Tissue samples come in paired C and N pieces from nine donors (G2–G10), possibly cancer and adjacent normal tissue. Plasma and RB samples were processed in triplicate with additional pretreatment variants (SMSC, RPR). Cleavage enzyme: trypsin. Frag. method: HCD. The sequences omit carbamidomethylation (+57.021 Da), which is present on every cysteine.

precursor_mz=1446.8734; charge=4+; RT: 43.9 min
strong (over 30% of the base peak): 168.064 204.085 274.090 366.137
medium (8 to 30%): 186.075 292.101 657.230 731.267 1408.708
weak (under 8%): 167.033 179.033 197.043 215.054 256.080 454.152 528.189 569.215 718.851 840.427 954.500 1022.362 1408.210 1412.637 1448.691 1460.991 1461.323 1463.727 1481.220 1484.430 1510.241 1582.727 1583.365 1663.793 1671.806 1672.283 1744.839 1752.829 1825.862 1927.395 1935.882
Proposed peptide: no peptide assigned